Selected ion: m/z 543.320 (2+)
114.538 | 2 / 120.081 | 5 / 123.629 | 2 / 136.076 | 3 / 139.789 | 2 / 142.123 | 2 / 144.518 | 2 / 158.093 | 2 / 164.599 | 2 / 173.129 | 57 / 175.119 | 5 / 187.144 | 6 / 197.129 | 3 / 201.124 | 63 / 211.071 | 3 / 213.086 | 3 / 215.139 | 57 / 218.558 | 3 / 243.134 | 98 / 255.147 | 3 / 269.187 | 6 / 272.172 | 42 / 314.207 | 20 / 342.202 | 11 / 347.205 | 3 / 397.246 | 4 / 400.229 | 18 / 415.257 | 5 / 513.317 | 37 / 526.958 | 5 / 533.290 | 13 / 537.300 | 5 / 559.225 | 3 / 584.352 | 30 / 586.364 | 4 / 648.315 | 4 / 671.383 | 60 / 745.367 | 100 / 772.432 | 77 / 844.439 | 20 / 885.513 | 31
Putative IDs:
1. SLITSALQPR - 0.99
Mods: none; Formula: C47H84N14O15; Theoretical neutral mass: 1084.6241 Da; Intensity explained: 63%; Backbone bonds with an ion: 8 of 9; Species: Homo sapiens; Stretches of unproven order: S1-L2
Matched peaks: y1 at 175.12 | y2 at 272.17 | y3 at 400.23 | y4 at 513.32 | y5 at 584.35 | y6 at 671.38 | y7 at 772.43 | y8 at 885.51 | b2 at 201.12 | b3 at 314.21 | b4 at 415.26 | y1-NH3 at 158.09 | y2-NH3 at 255.15 | b4-H2O at 397.25 | a2 at 173.13 | internal IT-CO at 187.14 | internal IT-H2O at 197.13 | internal IT at 215.14

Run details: The sample was prepared from Homo sapiens. Fragmentation type: HCD.